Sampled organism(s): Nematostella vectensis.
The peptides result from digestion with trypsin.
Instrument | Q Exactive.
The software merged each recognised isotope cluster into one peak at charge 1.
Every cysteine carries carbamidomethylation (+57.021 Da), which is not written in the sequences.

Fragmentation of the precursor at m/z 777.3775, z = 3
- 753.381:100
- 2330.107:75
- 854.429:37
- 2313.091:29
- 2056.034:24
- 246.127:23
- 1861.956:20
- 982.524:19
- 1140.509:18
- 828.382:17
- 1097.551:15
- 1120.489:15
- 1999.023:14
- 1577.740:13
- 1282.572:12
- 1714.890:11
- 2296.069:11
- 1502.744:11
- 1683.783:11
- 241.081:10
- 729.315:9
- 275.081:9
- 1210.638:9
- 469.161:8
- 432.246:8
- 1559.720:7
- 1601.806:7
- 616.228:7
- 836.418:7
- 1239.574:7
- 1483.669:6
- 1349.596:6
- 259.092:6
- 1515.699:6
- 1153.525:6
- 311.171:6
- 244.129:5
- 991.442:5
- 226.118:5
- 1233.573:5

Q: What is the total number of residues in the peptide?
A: The peptide has 19 residues.

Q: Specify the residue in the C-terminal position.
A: R, arginine.

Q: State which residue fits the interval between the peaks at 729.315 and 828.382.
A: The observed gap, 99.067, agrees with the residue mass of valine (V), 99.068.

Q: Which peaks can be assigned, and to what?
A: 753.381 [y(6)], 854.429 [y(7)], 982.524 [y(8)], 1097.551 [y(9)], 1210.638 [y(10)], 1502.744 [y(12)], 1601.806 [y(13)], 1714.890 [y(14)], 1861.956 [y(15)], 1999.023 [y(16)], 2056.034 [y(17)], 275.081 [b(2)], 469.161 [b(4)], 616.228 [b(5)], 729.315 [b(6)], 828.382 [b(7)], 991.442 [b(8)], 1120.489 [b(9)], 1233.573 [b(10)], 1577.740 [b(13)], 836.418 [y(7)-18], 1559.720 [b(13)-18], 2330.107 [precursor], 244.129 [int DK]

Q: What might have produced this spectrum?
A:
* NCGHFLVYELDKTPACHLR: 99%

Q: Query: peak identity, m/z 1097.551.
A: m/z: 1097.551 | Ion: y(9) | Description: the last 9 residues (DKTPACHLR), charge 1+